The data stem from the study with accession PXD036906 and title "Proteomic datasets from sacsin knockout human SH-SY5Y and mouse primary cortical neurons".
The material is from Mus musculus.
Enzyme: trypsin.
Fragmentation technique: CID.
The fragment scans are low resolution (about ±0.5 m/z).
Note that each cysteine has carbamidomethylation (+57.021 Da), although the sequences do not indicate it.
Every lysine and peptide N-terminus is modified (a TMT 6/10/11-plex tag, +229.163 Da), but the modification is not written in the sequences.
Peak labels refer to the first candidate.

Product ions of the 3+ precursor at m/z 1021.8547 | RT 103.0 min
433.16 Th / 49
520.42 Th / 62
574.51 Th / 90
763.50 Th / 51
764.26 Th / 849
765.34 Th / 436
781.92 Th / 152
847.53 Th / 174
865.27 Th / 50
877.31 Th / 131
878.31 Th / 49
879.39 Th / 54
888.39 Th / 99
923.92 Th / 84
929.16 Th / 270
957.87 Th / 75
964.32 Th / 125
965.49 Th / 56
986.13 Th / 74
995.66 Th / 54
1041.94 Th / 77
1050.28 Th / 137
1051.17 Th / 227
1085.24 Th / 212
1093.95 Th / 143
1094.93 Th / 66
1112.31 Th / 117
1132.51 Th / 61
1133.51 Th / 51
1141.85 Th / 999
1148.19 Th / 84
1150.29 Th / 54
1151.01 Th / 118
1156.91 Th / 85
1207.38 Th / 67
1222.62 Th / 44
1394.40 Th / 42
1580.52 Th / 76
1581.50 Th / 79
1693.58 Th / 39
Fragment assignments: 433.16 y2+, 764.26 y5+, 877.31 y6+, 964.32 y7+, 1207.38 y10+, 879.39 b6+, 1050.28 b8+, 1394.40 b11+, 1580.52 b13+, 1693.58 b14+, 847.53 b14++, 929.16 b15++, 1093.95 b19++, 1151.01 b20++, 1132.51 y9-H2O+, 781.92 b13-H2O++, 1141.85 b20-H2O++, 1085.24 b19-H2O++ or b19-NH3++, 765.34 y5+ M+1, 878.31 y6+ M+1, 965.49 y7+ M+1, 1133.51 y9-H2O+ M+1, 1581.50 b13+ M+1
Hits:
#1 DTQTGFNGCIASVLYGGESLPFSGK (confidence 99%)
PTMs: only the fixed ones
Formula: C130[13C]8H213N31[15N]2O43S
Monoisotopic mass: 3062.5425 Da
Precursor mass error: -0.1 ppm
Explained intensity: 76%
Bond coverage: 10 of 24
Source protein: Protocadherin Fat 4 (Fat4, Q2PZL6)
Taxon: Mus musculus
Neutral mass: 3062.542 Da
Stretches of unproven order: D1-F6, N7-G8, C9-A11, S12-V13, G16-E18, P21-S23, G24-K25